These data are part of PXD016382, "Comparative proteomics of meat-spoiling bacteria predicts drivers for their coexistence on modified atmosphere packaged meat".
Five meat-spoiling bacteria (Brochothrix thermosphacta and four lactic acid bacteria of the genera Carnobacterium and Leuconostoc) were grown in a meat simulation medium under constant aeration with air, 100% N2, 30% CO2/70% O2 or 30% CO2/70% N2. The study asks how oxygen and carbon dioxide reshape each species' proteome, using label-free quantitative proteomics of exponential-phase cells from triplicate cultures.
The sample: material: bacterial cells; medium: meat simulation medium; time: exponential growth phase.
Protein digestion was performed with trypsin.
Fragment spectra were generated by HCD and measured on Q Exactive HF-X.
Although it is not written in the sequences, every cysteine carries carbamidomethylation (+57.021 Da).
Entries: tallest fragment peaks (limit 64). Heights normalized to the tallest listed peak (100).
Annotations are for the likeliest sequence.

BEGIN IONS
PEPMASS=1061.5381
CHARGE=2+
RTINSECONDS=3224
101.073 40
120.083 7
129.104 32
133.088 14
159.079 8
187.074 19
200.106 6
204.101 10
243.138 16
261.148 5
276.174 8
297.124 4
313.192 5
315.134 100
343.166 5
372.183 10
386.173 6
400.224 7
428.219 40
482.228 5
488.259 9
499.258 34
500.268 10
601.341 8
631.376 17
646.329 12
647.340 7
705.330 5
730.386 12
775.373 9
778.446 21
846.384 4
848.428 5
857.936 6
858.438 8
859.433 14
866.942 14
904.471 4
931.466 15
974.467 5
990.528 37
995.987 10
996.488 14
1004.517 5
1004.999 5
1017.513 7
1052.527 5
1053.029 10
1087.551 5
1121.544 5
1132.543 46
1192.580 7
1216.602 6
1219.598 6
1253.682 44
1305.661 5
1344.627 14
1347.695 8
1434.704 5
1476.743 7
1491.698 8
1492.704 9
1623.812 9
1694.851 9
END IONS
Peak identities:
m/z 101.073: Imm-Q
m/z 120.083: Imm-F
m/z 159.079: a_2
m/z 187.074: b_2
m/z 200.106: int. AQ
m/z 243.138: y_2-H2O
m/z 261.148: y_2
m/z 276.174: int. FK
m/z 297.124: b_3-H2O
m/z 313.192: int. AQI
m/z 315.134: b_3
m/z 372.183: y_3-H2O
m/z 400.224: a_4
m/z 428.219: b_4
m/z 482.228: b_5-NH3
m/z 488.259: int. PDFK
m/z 499.258: b_5
m/z 601.341: int. PDFKL
m/z 631.376: y_5
m/z 646.329: b_6
m/z 730.386: int. PDFKLE
m/z 775.373: b_7
m/z 778.446: y_6
m/z 857.936: b_15-H2O^2+
m/z 858.438: b_15-H2O^2+ M+1
m/z 866.942: b_15^2+
m/z 904.471: y_15^2+
m/z 931.466: b_16^2+
m/z 990.528: y_8
m/z 995.987: b_17^2+
m/z 996.488: b_17^2+ M+1
m/z 1017.513: b_9
m/z 1052.527: prec-H2O^2+
m/z 1053.029: prec-NH3^2+
m/z 1087.551: y_9-H2O
m/z 1132.543: b_10
m/z 1219.598: y_10
m/z 1344.627: b_12
m/z 1347.695: y_11
m/z 1476.743: y_12
m/z 1491.698: b_13
m/z 1492.704: b_13 M+1
m/z 1623.812: y_13
m/z 1694.851: y_14
Peptide call: DAQIAFEKNDPDFKLEEI [secure, 99%]
Molecular formula: C95H144N22O33
Share of listed intensity explained: 77%
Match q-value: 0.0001
Taxon: Brochothrix thermosphacta